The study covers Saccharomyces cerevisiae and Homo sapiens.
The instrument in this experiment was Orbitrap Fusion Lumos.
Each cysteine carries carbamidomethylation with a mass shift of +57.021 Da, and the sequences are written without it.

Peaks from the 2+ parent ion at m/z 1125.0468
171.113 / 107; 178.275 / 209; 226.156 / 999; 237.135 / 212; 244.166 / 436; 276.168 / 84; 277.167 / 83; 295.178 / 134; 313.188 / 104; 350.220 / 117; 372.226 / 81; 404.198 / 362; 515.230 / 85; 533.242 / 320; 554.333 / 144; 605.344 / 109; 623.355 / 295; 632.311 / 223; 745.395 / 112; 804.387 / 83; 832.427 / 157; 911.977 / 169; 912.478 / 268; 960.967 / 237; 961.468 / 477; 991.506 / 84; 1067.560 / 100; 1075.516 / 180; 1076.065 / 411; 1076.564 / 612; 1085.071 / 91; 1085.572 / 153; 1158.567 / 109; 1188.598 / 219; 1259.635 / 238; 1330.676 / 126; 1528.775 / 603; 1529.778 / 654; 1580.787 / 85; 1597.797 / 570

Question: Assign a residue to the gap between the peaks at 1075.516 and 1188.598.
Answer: That is a gap of 113.082, so it matches leucine or isoleucine (L/I) (residue mass 113.084).

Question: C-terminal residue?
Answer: K = lysine.

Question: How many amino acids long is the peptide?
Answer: 21 residues long.

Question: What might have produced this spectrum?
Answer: VAASPKS[+79.9663]PTAALNESLVECPK
P(correct): 0.99
Other contenders: none

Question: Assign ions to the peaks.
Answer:
- 171.113: b2
- 226.156: y2-18
- 244.166: y2
- 295.178: int SPK-18
- 313.188: int SPK
- 404.198: y3
- 515.230: y4-18
- 533.242: y4
- 554.333: b6
- 623.355: b7-98
- 632.311: y5
- 745.395: y6
- 832.427: y7
- 911.977: y17-98^2+
- 912.478: y17-98^2+ 13C
- 960.967: y17^2+
- 961.468: y8
- 1075.516: y9
- 1076.065: parent-98^2+
- 1076.564: parent-98^2+ 13C
- 1188.598: y10
- 1259.635: y11
- 1330.676: y12
- 1528.775: y14
- 1529.778: y14 13C
- 1597.797: y15-98

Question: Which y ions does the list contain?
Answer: y2, y3, y4, y5, y6, y7, y8, y9, y10, y11, y12, y14 and y17.

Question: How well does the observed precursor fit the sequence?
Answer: Calculated m/z: 1125.0478; error: -0.9 ppm.